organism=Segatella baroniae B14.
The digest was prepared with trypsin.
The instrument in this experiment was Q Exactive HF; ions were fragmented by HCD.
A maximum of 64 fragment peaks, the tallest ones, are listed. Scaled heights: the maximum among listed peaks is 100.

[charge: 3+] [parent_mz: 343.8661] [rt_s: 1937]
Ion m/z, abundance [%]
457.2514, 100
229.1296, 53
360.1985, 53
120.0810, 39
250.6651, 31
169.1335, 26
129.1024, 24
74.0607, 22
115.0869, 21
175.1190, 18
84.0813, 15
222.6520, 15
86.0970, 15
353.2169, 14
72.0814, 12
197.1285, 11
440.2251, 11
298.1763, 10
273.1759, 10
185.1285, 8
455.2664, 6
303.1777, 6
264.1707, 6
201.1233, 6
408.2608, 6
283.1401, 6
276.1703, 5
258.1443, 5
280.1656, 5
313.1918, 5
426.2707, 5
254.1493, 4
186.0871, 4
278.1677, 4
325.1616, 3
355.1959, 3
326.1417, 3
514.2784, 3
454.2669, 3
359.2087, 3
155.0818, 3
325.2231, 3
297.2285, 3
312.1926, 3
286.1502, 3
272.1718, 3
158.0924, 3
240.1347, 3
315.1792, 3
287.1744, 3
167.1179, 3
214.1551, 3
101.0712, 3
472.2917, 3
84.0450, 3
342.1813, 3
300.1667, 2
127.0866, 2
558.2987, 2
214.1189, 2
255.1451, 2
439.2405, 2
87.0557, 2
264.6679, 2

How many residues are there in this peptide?
Residues: 9.

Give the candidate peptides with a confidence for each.
  FKPVTPGQR (99%)

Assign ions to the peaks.
457.25,y4
229.13,y4++
360.20,y3
120.08,Imm-F
169.13,int(PV-CO)
74.06,Imm-T
175.12,y1
84.08,Imm-K-NH3
72.08,Imm-V
197.13,int(PV)
440.23,y4-NH3
298.18,int(PVT)
455.27,b4-NH3
303.18,y2
201.12,int(VT)
283.14,int(PGQ)
276.17,b2
280.17,int(PVT-H2O)
426.27,int(KPVT)
186.09,int(GQ)
278.17,b5-H2O++
355.20,int(VTPG)
155.08,int(PG)
325.22,int(KPV)
286.15,y2-NH3
158.09,y1-NH3
287.17,b5++
101.07,Imm-Q
472.29,b4
84.05,Imm-Q-NH3
127.09,int(PG-CO)
558.30,y5
439.24,y4-H2O

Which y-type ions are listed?
y1, y2, y3, y4 and y5.